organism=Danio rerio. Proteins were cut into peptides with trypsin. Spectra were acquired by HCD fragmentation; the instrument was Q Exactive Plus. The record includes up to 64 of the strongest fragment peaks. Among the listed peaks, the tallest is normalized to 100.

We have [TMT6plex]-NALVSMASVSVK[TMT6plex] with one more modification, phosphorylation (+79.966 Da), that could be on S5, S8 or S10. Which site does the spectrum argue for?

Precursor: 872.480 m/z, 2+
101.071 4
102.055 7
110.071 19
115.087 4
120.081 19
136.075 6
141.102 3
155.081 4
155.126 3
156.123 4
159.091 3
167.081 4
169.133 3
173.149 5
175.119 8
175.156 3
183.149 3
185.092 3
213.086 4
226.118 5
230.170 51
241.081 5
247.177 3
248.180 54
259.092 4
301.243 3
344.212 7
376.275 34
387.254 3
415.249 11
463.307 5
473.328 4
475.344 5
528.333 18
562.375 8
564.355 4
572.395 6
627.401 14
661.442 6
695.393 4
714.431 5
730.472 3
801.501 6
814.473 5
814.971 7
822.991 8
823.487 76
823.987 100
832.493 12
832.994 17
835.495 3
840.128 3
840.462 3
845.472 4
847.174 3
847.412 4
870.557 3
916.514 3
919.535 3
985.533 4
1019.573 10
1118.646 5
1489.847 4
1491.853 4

Modification at S8 explains y3 at 562.375 and y4 at 661.442; modification at S10 does not. Take b5 at 714.431, b6 at 845.472 and b7 at 916.514: this evidence fits S8 and not S5. S8 carries the modification: [TMT6plex]-NALVSMAS[Phospho]VSVK[TMT6plex].

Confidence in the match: confident, 99%
Fragment ions: p-H3PO4^2+ 13C = 823.987, p-H3PO4^2+ = 823.487, whole tag = 230.170, y1 = 376.275, b3 = 528.333, b4 = 627.401, b2 = 415.249, y8-H3PO4 = 1019.573, y3 = 562.375, b1 = 344.212, y6-H3PO4 = 801.501, y4 = 661.442, b5 = 714.431, y2 = 475.344, y9-H3PO4 = 1118.646, b6 = 845.472, b8-H3PO4 = 985.533, b7 = 916.514, a2 = 387.254